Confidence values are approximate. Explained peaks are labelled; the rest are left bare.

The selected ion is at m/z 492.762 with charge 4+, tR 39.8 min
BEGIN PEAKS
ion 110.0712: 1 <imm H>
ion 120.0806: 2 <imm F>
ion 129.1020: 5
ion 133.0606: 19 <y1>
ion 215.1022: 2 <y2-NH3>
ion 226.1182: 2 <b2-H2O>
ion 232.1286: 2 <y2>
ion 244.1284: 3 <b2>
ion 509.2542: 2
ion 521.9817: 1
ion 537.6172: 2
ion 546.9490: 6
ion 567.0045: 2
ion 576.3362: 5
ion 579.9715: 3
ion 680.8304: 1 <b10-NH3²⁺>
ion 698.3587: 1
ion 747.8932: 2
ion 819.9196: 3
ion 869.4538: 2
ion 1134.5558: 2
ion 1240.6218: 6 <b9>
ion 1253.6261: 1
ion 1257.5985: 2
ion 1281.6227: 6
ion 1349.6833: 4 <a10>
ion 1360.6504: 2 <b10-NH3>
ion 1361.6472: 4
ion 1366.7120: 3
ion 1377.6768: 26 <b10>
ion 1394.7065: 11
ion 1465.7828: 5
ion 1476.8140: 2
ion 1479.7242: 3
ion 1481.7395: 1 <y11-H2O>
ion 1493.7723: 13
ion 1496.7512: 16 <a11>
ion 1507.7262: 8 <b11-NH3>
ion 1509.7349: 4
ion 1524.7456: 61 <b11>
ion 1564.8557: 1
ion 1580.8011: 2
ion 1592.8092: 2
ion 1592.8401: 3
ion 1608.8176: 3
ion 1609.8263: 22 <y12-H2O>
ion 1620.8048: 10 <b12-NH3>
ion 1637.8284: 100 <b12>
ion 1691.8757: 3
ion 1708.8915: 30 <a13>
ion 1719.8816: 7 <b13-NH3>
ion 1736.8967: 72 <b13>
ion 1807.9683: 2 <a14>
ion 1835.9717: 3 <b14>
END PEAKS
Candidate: KDPKYREWHHFLVVN [firm]
Chemical formula: C93H134N26O22
Share of listed intensity explained: 80%
Bond coverage: 7 of 14

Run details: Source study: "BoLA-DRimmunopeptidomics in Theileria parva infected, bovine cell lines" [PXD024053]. Sample: Bos taurus. Enzyme field: none; sample not digested.